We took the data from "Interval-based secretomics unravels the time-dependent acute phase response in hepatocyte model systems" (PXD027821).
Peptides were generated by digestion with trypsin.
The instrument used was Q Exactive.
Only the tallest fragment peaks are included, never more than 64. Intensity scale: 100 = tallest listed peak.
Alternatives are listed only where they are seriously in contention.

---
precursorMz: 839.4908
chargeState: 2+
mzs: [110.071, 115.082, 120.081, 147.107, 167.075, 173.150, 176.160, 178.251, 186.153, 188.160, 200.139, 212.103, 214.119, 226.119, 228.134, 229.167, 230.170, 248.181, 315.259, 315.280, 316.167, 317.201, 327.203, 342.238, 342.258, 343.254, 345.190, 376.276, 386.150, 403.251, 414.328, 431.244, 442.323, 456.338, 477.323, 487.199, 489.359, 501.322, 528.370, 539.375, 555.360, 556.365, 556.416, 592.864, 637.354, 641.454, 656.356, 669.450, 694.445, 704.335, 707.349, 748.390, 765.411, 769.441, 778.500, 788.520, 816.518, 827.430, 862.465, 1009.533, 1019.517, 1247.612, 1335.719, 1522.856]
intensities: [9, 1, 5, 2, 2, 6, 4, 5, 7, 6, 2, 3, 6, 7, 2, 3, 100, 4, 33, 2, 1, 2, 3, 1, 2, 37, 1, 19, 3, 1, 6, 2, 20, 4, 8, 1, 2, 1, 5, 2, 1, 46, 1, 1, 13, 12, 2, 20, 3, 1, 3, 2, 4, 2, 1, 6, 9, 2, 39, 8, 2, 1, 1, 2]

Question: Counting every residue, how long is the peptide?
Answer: Its length is 10 residues.

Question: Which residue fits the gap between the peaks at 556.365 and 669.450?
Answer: The gap equals 113.085 and corresponds to leucine or isoleucine (L/I), which has a residue mass of 113.084.

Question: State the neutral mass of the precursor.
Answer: Applying (m/z − 1.00728) × 2 yields 1676.967 Da.

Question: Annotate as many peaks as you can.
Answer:
230.170,tag ion
556.365,b3
862.465,y5
343.254,b1
315.259,a1
669.450,b4
442.323,b2
376.276,y1
637.354,y3
641.454,a4
816.518,b5
477.323,y2
1009.533,y6
226.119,internal-PQ
214.119,internal-VN
414.328,a2
788.520,a5
120.081,immonium F
528.370,a3
765.411,y4
327.203,internal-VNL
386.150,internal-PQC[Carbamidomethyl]
200.139,internal-NL-CO
228.134,internal-NL
748.390,y4-NH3
487.199,internal-PQC[Carbamidomethyl]T
1335.719,y9

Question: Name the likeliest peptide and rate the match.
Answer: [TMT6plex]-IVNLFPQC[Carbamidomethyl]TK[TMT6plex], confident